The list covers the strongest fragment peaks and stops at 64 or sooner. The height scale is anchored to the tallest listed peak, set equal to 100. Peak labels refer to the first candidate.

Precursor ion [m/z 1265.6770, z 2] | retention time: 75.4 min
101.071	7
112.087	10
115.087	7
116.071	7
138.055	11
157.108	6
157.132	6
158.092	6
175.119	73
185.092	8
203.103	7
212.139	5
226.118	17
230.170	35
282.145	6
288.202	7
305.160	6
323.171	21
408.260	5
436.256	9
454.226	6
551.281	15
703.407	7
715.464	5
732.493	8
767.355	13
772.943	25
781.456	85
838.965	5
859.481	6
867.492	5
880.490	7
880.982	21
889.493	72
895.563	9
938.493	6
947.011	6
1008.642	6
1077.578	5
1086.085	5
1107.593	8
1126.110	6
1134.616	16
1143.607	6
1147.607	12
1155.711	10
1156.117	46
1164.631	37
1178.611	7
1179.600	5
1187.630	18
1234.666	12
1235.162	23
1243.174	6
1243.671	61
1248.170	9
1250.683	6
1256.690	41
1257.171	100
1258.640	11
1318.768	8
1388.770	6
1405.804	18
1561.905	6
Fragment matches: 1257.17: parent-17(2+), 781.46: y10(2+), 175.12: y1, 889.49: y12(2+), 1156.12: y17-17(2+), 1164.63: y17(2+), 230.17: whole tag, 772.94: y10-17(2+), 323.17: int PPQ, 880.98: y12-17(2+), 1405.80: y9, 226.12: int PQ, 551.28: int PPQLD, 112.09: Imm-R-17, 1155.71: y7, 436.26: int PPQL, 895.56: y5, 1107.59: y16-17(2+), 732.49: y4, 185.09: b2-18, 1318.77: y8, 203.10: b2, 880.49: y12-18(2+), 288.20: y2, 703.41: y9(2+), 1178.61: b18(2+), 101.07: Imm-Q, 1561.91: y10, 1388.77: y9-17, 158.09: y1-17, 938.49: y13-17(2+), 1008.64: y6, 282.15: b3-18, 454.23: int PQLD, 157.11: y1-18, 947.01: y13(2+), 715.46: y4-17, 838.97: y11(2+)
Candidate: TTPPQLDTDRSYFLYSK(+229.16)LR
Assignment confidence: near certain, 99%
Mods: a TMT 6/10/11-plex tag on K17 | Chemical formula: C112[13C]4H181N28[15N]O34 | Monoisotopic mass: 2529.3430 Da | Precursor error: -1.4 ppm | Bond coverage: 13 of 18 | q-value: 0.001

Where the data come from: The specimen is from Bos taurus. The sample: material: serum. Proteins were proteolysed with trypsin. MS instrument: Q Exactive.